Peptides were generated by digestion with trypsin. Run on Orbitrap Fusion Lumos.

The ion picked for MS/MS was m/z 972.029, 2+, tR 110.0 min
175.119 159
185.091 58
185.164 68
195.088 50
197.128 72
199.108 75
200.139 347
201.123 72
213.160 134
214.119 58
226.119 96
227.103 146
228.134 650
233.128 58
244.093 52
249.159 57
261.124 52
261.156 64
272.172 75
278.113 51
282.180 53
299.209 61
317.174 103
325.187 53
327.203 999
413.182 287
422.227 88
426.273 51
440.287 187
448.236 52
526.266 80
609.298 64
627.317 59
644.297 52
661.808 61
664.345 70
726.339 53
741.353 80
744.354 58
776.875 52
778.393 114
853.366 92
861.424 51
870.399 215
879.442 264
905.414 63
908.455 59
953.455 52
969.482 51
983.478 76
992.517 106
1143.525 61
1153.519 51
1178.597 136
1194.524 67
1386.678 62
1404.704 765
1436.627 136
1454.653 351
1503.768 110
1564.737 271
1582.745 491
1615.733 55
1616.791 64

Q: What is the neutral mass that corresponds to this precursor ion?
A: That works out to 1942.043 Da: (m/z − 1.00728) × 2.

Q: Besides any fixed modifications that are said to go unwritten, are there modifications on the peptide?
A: None.

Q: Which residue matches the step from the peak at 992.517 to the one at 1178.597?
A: The gap is 186.080, which matches tryptophan (W), residue mass 186.079.

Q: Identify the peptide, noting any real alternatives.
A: NIVIVPEWITNEISSTK, 0.99

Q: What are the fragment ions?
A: 185.164 -> internal-IV-CO, 197.128 -> internal-VP, 199.108 -> internal-PE-CO, 200.139 -> a2, 201.123 -> internal-IS, 213.160 -> internal-IV, 227.103 -> internal-PE, 228.134 -> b2, 244.093 -> internal-NE, 299.209 -> a3, 327.203 -> b3, 413.182 -> internal-PEW, 422.227 -> y4, 440.287 -> b4, 526.266 -> internal-PEWI, 627.317 -> internal-PEWIT, 664.345 -> y6, 741.353 -> internal-PEWITN, 778.393 -> y7, 861.424 -> y8-H2O, 879.442 -> y8, 992.517 -> y9, 1178.597 -> y10, 1386.678 -> y12-H2O, 1404.704 -> y12, 1503.768 -> y13